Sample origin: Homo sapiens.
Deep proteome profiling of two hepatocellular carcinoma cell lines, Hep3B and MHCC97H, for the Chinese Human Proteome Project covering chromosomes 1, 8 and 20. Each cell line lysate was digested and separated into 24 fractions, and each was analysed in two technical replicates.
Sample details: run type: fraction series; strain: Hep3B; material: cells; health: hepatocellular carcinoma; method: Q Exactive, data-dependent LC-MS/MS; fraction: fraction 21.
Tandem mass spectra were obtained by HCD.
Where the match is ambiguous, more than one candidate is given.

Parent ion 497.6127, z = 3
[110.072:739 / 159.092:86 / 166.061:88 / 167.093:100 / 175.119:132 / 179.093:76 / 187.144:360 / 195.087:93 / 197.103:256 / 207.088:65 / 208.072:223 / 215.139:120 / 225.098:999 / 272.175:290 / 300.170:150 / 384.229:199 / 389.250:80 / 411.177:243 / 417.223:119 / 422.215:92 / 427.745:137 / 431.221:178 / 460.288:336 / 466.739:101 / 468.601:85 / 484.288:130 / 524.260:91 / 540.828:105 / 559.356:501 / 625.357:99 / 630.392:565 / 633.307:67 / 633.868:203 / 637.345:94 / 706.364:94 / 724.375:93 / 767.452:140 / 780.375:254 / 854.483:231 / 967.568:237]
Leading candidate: SHWILSHAVALTR
Confidence: 99%
Matched intensity: 88%; Cleavages seen: 11 of 12; Taxon: Homo sapiens; Measured neutral mass: 1489.816 Da
Fragment matches: 225.098 b2 | 110.072 immonium H | 630.392 y6 | 559.356 y5 | 187.144 internal LT-CO | 460.288 y4 | 272.175 internal WI-CO | 197.103 a2 | 411.177 b3 | 967.568 y9 | 854.483 y8 | 633.868 y11++ | 384.229 y7++ | 431.221 b7++ | 300.170 internal WI | 767.452 y7 | 427.745 y8++ | 175.119 y1 | 484.288 y9++ | 215.139 internal LT | 540.828 y10++ | 466.739 b8++ | 625.357 y11-NH3++ | 706.364 b6-H2O | 637.345 b5 | 724.375 b6 | 422.215 b7-H2O++ | 524.260 b4 | 159.092 immonium W | 468.601 y12+++ | 389.250 y3 | 207.088 b2-H2O